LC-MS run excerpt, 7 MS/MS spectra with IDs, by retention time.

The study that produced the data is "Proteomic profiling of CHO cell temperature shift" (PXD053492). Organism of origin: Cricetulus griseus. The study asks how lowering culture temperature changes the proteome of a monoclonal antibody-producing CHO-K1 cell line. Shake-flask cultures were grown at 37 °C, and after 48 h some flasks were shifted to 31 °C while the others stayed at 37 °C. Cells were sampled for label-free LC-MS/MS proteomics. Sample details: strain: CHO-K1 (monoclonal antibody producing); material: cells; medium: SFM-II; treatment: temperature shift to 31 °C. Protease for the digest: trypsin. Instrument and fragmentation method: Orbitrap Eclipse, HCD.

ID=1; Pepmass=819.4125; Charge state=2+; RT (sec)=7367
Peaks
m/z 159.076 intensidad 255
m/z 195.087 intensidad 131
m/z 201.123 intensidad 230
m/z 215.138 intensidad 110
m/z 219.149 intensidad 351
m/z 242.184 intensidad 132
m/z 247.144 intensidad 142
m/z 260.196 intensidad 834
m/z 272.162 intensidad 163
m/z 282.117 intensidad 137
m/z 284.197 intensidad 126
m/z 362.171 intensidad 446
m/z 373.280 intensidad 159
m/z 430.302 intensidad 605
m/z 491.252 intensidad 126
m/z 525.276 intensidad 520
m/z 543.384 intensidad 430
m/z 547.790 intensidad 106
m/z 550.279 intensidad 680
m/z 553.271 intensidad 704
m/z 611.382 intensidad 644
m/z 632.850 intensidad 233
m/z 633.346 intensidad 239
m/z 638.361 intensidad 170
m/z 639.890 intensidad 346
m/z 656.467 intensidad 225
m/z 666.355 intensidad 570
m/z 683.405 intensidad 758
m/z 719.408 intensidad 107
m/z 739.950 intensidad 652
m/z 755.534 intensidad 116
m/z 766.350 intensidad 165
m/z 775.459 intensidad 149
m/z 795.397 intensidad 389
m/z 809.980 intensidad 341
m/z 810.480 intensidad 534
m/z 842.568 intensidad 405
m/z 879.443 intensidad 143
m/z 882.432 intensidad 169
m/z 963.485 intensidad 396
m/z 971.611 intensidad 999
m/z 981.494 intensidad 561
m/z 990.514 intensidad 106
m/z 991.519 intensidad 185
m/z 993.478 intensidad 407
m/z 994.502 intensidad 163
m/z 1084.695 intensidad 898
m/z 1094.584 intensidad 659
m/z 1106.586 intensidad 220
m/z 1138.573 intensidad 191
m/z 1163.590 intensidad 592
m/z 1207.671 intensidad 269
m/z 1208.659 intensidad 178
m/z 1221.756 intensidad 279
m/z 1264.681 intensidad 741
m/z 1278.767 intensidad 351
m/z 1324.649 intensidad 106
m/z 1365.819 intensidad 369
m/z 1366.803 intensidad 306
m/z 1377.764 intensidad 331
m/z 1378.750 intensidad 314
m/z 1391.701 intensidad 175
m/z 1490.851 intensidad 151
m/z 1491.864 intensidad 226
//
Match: FVDIGINLTDPMFR
Conf.: probable, 90%
Lower-ranked matches: none
Chemical formula: C75H116N18O21S; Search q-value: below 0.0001; Order not shown by the fragments: F1-V2, G5-I6, T9-D10, P11-R14
Assignments: y4 at 550.28, y6 at 766.35, y7 at 879.44, y8 at 993.48, y10 at 1163.59, y12 at 1391.70, b2 at 247.14, b3 at 362.17, a2 at 219.15
Looks chimeric with: SALSGHLESVILGLLK (2+), giving b2 at 159.08, y2 at 260.20, b3 at 272.16, y3 at 373.28, y4 at 430.30, y5 at 543.38, b6 at 553.27, y6 at 656.47, b7 at 666.36, y7 at 755.53, b8 at 795.40, y8 at 842.57, b9 at 882.43, y9 at 971.61, b10 at 981.49, y10 at 1084.70, b11 at 1094.58, b12 at 1207.67, y11 at 1221.76, b13 at 1264.68, b14 at 1377.76, b15 at 1490.85

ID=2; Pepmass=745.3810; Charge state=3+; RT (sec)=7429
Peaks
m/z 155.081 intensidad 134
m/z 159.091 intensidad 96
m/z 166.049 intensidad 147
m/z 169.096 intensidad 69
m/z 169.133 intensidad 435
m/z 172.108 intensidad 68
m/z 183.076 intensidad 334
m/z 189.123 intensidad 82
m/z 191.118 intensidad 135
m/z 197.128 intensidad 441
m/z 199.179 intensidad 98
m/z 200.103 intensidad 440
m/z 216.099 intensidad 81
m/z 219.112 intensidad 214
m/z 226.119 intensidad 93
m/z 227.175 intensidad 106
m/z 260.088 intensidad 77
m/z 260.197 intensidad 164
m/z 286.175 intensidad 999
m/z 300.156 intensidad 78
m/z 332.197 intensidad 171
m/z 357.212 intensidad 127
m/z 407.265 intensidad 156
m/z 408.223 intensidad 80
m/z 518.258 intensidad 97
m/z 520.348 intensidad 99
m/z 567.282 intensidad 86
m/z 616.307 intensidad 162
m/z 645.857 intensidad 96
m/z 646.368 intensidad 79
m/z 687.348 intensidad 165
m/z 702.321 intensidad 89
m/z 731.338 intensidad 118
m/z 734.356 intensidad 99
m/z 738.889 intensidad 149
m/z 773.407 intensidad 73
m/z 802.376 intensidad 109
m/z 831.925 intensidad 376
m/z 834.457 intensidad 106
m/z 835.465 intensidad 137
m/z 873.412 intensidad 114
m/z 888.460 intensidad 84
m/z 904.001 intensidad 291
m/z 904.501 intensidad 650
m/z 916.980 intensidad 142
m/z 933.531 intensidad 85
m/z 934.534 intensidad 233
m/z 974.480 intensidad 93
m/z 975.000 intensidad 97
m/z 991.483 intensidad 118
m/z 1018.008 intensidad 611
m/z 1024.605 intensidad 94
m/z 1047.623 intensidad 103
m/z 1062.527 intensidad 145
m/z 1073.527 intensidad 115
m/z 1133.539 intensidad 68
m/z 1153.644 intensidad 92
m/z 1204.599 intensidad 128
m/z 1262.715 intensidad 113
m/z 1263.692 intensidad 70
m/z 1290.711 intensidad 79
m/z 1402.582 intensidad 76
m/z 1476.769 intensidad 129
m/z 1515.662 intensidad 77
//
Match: AQSDGIWGEHEIDYILFLK
Conf.: probable, 90%
Lower-ranked matches: none
Chemical formula: C104H152N24O31; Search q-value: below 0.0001; Order not shown by the fragments: A1-Q2, S3-D4, G8-E9, I12-I15, L18-K19
Assignments: y2 at 260.20, y3 at 407.27, y4 at 520.35, y8 at 1024.61, y9 at 1153.64, y10 at 1290.71, y10(2+) at 645.86, y12 at 1476.77, y12(2+) at 738.89, y13(2+) at 831.93, y14(2+) at 888.46, y15(2+) at 916.98, y17(2+) at 1018.01, b2 at 200.10, y18-NH3(2+) at 1073.53, b2-NH3 at 183.08, a2 at 172.11, int. SDG at 260.09, immonium W at 159.09

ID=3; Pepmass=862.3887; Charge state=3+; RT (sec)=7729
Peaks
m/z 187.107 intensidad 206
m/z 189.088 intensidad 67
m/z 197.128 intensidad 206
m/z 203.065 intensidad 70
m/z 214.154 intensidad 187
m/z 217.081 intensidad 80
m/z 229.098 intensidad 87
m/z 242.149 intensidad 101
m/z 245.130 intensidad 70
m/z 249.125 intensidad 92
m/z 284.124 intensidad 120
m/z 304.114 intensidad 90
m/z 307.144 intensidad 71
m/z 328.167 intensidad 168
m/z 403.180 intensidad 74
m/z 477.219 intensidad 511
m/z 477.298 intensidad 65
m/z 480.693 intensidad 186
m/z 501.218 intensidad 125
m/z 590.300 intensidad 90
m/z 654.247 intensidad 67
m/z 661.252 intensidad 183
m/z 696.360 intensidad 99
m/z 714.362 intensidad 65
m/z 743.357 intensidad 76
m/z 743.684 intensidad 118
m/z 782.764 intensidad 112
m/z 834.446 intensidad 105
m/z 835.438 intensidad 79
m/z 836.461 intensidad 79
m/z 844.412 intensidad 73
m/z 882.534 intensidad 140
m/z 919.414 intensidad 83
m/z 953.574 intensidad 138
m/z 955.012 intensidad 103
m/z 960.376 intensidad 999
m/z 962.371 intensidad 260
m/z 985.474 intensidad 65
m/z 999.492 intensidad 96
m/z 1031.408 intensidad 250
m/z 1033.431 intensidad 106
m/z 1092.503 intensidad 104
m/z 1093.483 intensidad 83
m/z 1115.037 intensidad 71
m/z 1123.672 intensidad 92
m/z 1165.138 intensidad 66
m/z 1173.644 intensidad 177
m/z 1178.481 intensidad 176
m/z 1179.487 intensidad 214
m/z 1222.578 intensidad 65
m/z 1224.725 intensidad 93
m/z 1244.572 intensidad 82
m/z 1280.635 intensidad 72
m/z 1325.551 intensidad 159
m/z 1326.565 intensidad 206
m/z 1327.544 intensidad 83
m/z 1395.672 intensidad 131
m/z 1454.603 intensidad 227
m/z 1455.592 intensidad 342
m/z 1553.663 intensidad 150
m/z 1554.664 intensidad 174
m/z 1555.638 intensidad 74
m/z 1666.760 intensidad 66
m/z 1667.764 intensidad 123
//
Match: VSDTGSAGLMLVEFFAPW(+15.99)C(+57.02)GHC(+57.02)K
Conf.: probable, 95%
Lower-ranked matches: VSDTGSAGLMLVEFFAP(+15.99)WC(+57.02)GHC(+57.02)K, outside chance, 5%
Chemical formula: C114H169N29O34S3; Order not shown by the fragments: V1-S2, D3-T4, G5-M10, P17-W18, G20-H21, C22-K23
Assignments (best match): y2 at 307.14, y4 at 501.22, y5 at 661.25, y7 at 960.38, y7(2+) at 480.69, y8 at 1031.41, y9 at 1178.48, y10 at 1325.55, y11 at 1454.60, y12 at 1553.66, y13 at 1666.76, b2 at 187.11, b4 at 403.18, b10 at 919.41, b3-H2O at 284.12, int. AGL at 242.15, int. SDT at 304.11, y9+i at 1179.49, y10+i at 1326.57, y12+i at 1554.66, y13+i at 1667.76

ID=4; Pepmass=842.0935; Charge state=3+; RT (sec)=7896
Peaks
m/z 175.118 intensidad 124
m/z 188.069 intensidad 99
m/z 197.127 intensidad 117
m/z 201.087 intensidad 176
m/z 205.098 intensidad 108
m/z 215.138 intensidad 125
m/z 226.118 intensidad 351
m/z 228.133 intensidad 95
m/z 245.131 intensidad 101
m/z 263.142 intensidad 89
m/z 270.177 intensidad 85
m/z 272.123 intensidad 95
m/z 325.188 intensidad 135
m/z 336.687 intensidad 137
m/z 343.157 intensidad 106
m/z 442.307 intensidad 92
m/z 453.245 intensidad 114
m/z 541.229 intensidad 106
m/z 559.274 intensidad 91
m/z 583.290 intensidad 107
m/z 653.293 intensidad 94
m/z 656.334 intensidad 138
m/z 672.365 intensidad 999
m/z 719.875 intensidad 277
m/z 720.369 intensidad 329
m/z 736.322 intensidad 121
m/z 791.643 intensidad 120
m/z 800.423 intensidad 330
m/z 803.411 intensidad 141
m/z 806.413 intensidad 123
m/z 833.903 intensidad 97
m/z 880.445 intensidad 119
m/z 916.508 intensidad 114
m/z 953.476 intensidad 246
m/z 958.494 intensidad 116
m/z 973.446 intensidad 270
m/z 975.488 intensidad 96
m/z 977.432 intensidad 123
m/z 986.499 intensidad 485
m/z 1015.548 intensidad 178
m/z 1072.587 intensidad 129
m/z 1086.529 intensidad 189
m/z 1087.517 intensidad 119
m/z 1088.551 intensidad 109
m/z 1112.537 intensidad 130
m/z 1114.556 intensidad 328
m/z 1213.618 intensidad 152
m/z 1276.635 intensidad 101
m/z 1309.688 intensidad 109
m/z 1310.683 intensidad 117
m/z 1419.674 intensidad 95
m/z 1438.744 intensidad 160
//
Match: LGDQELWMLPQVQWQPGETLR
Conf.: probable, 90%
Lower-ranked matches: none
Chemical formula: C114H174N30O33S; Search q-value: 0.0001; Order not shown by the fragments: L1-L6, W7-M8, P10-Q11, P16-L20
Assignments: y1 at 175.12, y6 at 672.37, y6(2+) at 336.69, y7 at 800.42, y8 at 986.50, y9 at 1114.56, y10 at 1213.62, y12 at 1438.74, y12(2+) at 719.88, b6 at 656.33, b8 at 973.45, b9 at 1086.53, int. TL-H2O at 197.13, int. TL at 215.14, int. PQ at 226.12, int. QV at 228.13, int. ML at 245.13, int. PQV at 325.19, int. PQVQ at 453.25

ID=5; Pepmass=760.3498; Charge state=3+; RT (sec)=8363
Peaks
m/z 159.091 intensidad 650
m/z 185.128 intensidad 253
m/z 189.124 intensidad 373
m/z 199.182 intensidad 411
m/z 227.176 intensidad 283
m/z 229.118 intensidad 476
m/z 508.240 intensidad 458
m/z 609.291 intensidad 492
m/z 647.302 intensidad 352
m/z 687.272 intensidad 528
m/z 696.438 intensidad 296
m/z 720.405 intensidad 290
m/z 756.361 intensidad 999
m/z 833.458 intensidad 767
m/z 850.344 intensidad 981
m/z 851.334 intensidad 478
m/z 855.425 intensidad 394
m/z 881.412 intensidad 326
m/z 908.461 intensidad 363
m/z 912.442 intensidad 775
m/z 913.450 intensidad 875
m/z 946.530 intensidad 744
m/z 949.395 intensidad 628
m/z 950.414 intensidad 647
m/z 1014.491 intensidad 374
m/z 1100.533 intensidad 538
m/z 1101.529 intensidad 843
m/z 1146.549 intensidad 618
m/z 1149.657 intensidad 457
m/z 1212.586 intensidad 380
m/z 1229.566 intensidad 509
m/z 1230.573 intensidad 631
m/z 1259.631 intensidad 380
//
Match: QSDAGTEYVVESTGVFTTMEK
Conf.: probable, 90%
Lower-ranked matches: none
Chemical formula: C97H151N23O38S; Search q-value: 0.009; Order not shown by the fragments: Q1-V10, S12-T13, T18-K21
Assignments: y4 at 508.24, y5 at 609.29, y6 at 756.36, y7 at 855.43, y8 at 912.44, y10 at 1100.53, y11 at 1229.57, y8+i at 913.45, y11+i at 1230.57

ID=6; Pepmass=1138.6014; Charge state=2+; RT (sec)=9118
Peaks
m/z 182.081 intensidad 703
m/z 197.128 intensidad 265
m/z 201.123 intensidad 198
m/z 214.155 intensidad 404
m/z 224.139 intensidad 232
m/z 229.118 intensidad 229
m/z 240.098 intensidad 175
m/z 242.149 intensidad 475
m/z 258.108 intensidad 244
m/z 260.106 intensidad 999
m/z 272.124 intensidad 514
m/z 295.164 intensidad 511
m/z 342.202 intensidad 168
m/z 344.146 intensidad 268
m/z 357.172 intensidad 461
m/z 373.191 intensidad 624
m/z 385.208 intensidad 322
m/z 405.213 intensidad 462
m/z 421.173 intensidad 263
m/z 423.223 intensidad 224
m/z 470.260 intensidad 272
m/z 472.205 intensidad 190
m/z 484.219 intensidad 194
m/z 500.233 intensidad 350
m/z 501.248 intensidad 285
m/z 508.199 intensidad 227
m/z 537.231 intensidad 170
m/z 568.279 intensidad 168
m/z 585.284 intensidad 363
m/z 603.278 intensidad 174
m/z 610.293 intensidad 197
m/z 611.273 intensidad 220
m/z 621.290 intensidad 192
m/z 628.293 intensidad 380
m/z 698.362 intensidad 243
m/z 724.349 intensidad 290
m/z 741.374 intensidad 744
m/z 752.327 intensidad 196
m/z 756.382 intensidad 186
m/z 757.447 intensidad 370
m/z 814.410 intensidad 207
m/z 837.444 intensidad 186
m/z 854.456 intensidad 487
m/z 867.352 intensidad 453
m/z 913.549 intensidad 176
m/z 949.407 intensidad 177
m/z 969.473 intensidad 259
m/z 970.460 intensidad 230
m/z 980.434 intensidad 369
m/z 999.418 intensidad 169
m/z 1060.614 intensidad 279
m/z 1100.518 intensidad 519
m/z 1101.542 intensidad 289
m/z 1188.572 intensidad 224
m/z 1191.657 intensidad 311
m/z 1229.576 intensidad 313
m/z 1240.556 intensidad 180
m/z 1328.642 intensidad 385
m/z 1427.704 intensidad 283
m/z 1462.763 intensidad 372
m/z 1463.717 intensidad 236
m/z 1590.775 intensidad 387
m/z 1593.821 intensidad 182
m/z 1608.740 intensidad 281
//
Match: DLLLDLMGDVMFGVPSVIVSR
Conf.: probable, 90%
Lower-ranked matches: none
Chemical formula: C102H170N24O30S2; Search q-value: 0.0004; Order not shown by the fragments: D1-L2, L4-L6, G8-V10, G13-V14, P15-R21
Assignments: y7 at 757.45, y9 at 913.55, y10 at 1060.61, y11 at 1191.66, y14 at 1462.76, y15 at 1593.82, b2 at 229.12, b3 at 342.20, a2 at 201.12

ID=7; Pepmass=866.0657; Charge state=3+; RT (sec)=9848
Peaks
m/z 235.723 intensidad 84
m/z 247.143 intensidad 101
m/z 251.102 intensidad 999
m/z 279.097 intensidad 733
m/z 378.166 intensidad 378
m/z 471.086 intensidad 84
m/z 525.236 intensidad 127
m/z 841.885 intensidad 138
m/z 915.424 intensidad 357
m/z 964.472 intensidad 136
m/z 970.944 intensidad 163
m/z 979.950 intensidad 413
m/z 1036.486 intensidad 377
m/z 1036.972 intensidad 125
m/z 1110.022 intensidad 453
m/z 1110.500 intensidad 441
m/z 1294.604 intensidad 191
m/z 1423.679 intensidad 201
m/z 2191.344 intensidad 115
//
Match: DYVFIEFC(+57.02)VEDSKDVNVNFEK
Conf.: probable, 90%
Lower-ranked matches: none
Chemical formula: C117H170N26O39S; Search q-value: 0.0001; Order not shown by the fragments: D1-Y2, C8-V9, E10-K13, D14-K21
Assignments: y8 at 964.47, y12 at 1423.68, y14(2+) at 841.89, y15(2+) at 915.42, y16(2+) at 979.95, y17(2+) at 1036.49, y18(2+) at 1110.02, b2 at 279.10, b3 at 378.17, b4 at 525.24, y16-H2O(2+) at 970.94, a2 at 251.10, int. VF at 247.14